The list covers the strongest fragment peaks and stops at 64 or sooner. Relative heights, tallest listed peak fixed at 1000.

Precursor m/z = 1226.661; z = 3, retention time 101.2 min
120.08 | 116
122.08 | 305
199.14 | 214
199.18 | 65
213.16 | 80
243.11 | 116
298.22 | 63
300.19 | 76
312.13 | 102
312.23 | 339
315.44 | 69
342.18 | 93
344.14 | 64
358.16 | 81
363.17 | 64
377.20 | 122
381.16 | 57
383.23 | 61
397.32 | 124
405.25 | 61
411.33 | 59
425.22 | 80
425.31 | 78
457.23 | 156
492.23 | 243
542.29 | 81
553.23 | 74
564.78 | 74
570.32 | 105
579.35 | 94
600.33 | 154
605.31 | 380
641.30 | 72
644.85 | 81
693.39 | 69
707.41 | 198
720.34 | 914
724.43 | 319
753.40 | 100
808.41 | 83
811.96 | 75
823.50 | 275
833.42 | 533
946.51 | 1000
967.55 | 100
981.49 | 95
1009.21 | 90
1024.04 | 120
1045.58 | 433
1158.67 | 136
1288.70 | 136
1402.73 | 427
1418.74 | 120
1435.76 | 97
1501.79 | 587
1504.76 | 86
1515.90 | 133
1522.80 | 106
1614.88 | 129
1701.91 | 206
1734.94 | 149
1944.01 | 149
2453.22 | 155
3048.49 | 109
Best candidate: VVLIGNGAVGSSYAFSLVNQSIVDELVIIDLDTEK
Certainty: 99%
Competing matches: none
Bond coverage: 22 of 34; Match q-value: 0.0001; Source protein: L-lactate dehydrogenase 1 (ldh1, P65255); Precursor neutral mass: 3676.961 Da; Residues whose order the peaks leave open: G5-A8, G10-S11, S12-A14, L17-V18, N19-Q20, D24-E25, T33-K35
Explained peaks: 377.20 = y3 +TEK, 492.23 = y4 +D, 605.31 = y5 +L, 720.34 = y6 +D, 833.42 = y7 +I, 946.51 = y8 +I, 1045.58 = y9 +V, 1158.67 = y10 +L, 1402.73 = y12 +DE, 1501.79 = y13 +V, 1614.88 = y14 +I, 1701.91 = y15 +S, 1944.01 = y17 +NQ, 199.14 = b2 +VV, 312.23 = b3 +L, 425.31 = b4 +I, 724.43 = b8, 823.50 = b9 +V, 967.55 = b11 +GS, 1288.70 = b14 +SYA, 1435.76 = b15 +F, 1522.80 = b16 +S, 1734.94 = b18 +LV, 579.35 = b6-NH3, 707.41 = b8-NH3, 1418.74 = b15-NH3, 397.32 = a4, 213.16 = internal VL, 243.11 = internal NQ, 300.19 = internal SLV, 342.18 = internal VNQ, 344.14 = internal VDE, 358.16 = internal DEL, 457.23 = internal IVDE, 120.08 = immonium F

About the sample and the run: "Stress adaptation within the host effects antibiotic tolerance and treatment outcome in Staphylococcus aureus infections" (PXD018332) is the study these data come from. The sample was obtained from Staphylococcus aureus. Recorded for this sample: extract: insoluble protein fraction, trypsin digest. The protease here was trypsin. The mass spectrometer was Q Exactive.